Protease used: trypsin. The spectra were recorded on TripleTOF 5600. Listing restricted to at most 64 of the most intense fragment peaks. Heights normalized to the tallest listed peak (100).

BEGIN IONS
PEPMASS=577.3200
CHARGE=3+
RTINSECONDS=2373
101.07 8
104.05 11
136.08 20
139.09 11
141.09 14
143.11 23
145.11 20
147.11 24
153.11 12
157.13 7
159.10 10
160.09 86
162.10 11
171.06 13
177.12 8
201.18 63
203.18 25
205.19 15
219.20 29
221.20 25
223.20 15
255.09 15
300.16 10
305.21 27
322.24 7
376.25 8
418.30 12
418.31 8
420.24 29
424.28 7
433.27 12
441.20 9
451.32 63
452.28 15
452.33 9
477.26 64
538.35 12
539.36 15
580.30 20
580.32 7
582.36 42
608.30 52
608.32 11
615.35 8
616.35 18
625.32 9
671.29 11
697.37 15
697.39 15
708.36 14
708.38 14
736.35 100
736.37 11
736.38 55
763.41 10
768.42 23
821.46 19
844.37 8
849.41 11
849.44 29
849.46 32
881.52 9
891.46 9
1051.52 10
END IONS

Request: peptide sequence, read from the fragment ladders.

Precursor at m/z 577.3200 and 3+, hence neutral mass 1728.938 Da.

Stepping through the y ions from the C-terminus, beginning from water plus a proton (19.018):
y1 451.32: +432.30 = K(+304.21)
y2 582.36: +131.04 = M
y3 697.39: +115.03 = D
y4 768.42: +71.03 = A
y5 881.52: +113.10 = L/I
MH+ - last y ion: 848.43 = a stretch of undetermined residues

With a proton (1.007) as the starting point, the b ladder from the N-terminus reads:
b1 420.24: +419.23 = D with the terminal +304.21
b2 477.26: +57.02 = G
b3 608.30: +131.04 = M
b4 736.37: +128.07 = Q
b5 849.44: +113.07 = L/I

This spectrum was matched to (+304.21)-DGMQLLADMK(+304.21), which has a computed mass of 1728.936 Da. The ladders do not distinguish L from I.

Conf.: near certain, 99%
Marked peaks: b2 477.26, y1 451.32, b3 608.30, y2 582.36, b1 420.24, b5 849.44, cleaved tag 305.21, y4 768.42, a3 580.30, y3 697.39, imm M 104.05, b4 736.37, y5 881.52, imm Q 101.07